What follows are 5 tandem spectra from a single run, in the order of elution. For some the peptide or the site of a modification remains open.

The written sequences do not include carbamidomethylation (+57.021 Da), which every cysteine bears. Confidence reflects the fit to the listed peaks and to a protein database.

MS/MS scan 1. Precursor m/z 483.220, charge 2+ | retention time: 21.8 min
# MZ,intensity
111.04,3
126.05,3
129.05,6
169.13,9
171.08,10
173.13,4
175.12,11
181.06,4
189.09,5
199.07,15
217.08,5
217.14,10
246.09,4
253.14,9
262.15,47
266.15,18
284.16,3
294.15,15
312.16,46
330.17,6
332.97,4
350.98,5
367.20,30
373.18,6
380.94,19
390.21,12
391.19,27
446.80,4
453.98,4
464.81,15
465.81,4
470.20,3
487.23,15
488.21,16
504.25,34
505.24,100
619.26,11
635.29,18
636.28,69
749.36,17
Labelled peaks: 175.12 (y1+), 189.09 (a2+), 199.07 (b2-H2O+), 217.08 (b2+), 246.09 (int. MN), 262.15 (y2+), 312.16 (b3-H2O+), 330.17 (b3+), 373.18 (y3-H2O+), 391.19 (y3+), 487.23 (y4-H2O+), 488.21 (y4-NH3+), 505.24 (y4+), 619.26 (y5-NH3+), 636.28 (y5+), 749.36 (y6+)
Hits: {"ESLMNQ(+0.98)SR": "75%", "ESLMN(+0.98)QSR": "25%"}
Positional isomers that this scan does not fully resolve.
Species: Homo sapiens

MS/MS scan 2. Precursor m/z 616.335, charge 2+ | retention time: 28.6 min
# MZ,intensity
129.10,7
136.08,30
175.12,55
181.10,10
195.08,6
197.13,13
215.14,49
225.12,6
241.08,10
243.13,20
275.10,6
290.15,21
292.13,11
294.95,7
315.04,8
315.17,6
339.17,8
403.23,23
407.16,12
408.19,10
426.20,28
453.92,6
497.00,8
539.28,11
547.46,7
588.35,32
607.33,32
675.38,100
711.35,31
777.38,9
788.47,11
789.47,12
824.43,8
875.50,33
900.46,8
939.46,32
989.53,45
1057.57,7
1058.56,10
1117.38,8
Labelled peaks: 175.12 (y1+), 215.14 (a2+), 225.12 (b2-H2O+), 243.13 (b2+), 290.15 (y2+), 315.17 (int. INS), 339.17 (b3-H2O+), 403.23 (y3+), 426.20 (b4-H2O+), 539.28 (b5-H2O+), 588.35 (y5+), 607.33 (parent-H2O++), 675.38 (y6+), 788.47 (y7+), 875.50 (y8+), 989.53 (y9+)
Hits: {"EINSLSGKLDR": "99%"}
Mods: none
Species: Homo sapiens
Residues the ladder does not order: E1-I2, G7-K8

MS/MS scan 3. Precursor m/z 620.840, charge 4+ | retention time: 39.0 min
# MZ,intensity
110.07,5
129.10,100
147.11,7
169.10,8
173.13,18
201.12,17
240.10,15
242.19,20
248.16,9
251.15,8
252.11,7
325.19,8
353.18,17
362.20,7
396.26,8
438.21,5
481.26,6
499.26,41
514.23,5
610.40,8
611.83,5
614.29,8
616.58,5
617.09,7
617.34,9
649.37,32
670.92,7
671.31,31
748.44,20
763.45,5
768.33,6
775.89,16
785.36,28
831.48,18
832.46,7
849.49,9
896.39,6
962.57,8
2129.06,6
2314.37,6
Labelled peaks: 110.07 (immonium H), 129.10 (y1-H2O+), 147.11 (y1+), 169.10 (int. PA), 173.13 (int. VT-CO), 201.12 (int. VT), 240.10 (b2+), 242.19 (int. IK), 248.16 (y2+), 251.15 (int. LH), 252.11 (int. HN), 325.19 (b6++), 353.18 (b3+), 362.20 (y3+), 396.26 (int. KPAV), 481.26 (y4-H2O+), 499.26 (y4+), 514.23 (y9++), 610.40 (int. PAVTIK), 614.29 (y5+), 616.58 (parent-NH3++++), 649.37 (b6+), 670.92 (b12++), 671.31 (y6+), 748.44 (b7+), 768.33 (y7-NH3+), 785.36 (y7+), 831.48 (b8-H2O+), 832.46 (b8-NH3+), 849.49 (b8+), 896.39 (y8-NH3+), 962.57 (b9+)
Hits: {"(-17.03)-QQIKPAVTIKLHLNQNGDHNTK": "99%"}
Mods: cyclisation to pyroglutamate on the N-terminus
Species: Homo sapiens
Residues the ladder does not order: Q1-Q2, K4-A6, K10-H12, N14-Q15

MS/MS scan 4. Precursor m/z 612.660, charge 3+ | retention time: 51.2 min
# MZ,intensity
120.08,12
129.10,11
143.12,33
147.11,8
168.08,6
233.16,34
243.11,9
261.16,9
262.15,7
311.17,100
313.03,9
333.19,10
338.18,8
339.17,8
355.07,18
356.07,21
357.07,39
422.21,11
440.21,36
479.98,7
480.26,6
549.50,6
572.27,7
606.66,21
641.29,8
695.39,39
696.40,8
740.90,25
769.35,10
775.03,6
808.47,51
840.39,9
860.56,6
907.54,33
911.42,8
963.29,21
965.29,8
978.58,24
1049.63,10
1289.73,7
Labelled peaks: 120.08 (immonium F), 129.10 (y1-H2O+), 147.11 (y1+), 168.08 (b2-H2O+), 243.11 (b3+), 333.19 (y2+), 338.18 (b4-H2O+), 339.17 (b4-NH3+), 440.21 (b5-NH3+), 480.26 (y3+), 606.66 (parent-H2O+++), 641.29 (b7-H2O+), 695.39 (y5+), 740.90 (y13++), 769.35 (b8-H2O+), 808.47 (y6+), 840.39 (b9-H2O+), 907.54 (y7+), 911.42 (b10-H2O+), 978.58 (y8+), 1049.63 (y9+)
Hits: {"QGGITSDQAAVISKFWK": "99%"}
Mods: none
Species: Homo sapiens
Residues the ladder does not order: Q1-G3, T5-Q8, S13-K14

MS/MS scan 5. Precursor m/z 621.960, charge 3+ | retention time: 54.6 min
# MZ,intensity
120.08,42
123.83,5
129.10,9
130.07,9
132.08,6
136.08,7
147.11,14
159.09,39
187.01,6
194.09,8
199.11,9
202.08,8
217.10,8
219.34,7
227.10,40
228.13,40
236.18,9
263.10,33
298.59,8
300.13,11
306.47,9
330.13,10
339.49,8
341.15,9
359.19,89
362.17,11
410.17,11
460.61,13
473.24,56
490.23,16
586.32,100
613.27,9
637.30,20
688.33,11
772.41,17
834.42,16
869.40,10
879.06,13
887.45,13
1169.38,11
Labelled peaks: 120.08 (immonium F), 129.10 (y1-H2O+), 147.11 (y1+), 159.09 (immonium W), 199.11 (int. PE-CO), 227.10 (int. PE), 228.13 (int. VQ), 263.10 (b2+), 341.15 (int. PEN), 359.19 (y3+), 362.17 (b3+), 473.24 (y4+), 490.23 (b4+), 586.32 (y5+), 637.30 (b5+), 772.41 (y6+)
Hits: {"FDVQFPENNWINPDK as its M+1 isotope": "70%", "FDVQFPEN(+0.98)NWINPDK": "10%", "FDVQFPENN(+0.98)WINPDK": "10%"}
Species: Homo sapiens

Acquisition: The biological source of the sample is Homo sapiens. The proteins had been digested by trypsin. Note that fragmentation was by HCD.